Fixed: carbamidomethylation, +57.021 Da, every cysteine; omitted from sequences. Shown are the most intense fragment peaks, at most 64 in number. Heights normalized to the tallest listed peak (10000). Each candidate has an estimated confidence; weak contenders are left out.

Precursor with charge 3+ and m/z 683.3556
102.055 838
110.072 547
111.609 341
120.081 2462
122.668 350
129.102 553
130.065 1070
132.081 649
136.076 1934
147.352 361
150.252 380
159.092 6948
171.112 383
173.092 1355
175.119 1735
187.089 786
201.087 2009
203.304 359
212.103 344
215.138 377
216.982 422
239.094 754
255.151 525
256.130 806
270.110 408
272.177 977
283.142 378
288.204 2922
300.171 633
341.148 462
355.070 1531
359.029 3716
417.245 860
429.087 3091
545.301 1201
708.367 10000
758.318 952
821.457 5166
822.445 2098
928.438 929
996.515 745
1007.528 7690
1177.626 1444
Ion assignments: y1 (175.119); y2 (288.204); y3 (417.245); y4 (545.301); y5 (708.367); y6 (821.457); y7 (1007.528); y9 (1177.626); b2 (201.087); b9 (758.318); b11 (928.438); b3-H2O (270.110); b4-H2O (341.148); a2 (173.092); internal LG (171.112); internal IW-CO (272.177); internal IW (300.171); immonium E (102.055); immonium Y (136.076); immonium W (159.092)
First choice: AESAAEGAALGIWLYQELR, 0.50; or AESAAEGAALGIWIYQELR, 0.50
The sequence fits with Ile and with Leu.
Neutral mass: 2047.045 Da

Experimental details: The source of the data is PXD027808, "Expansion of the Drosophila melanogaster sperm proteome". The sample under study is from Drosophila melanogaster. Experimental condition: strain: w1118; material: sperm from seminal vesicles; time: 7 days old; medium: cornmeal medium. Digestion of the proteins employed trypsin. What were the spectra measured on? Q Exactive.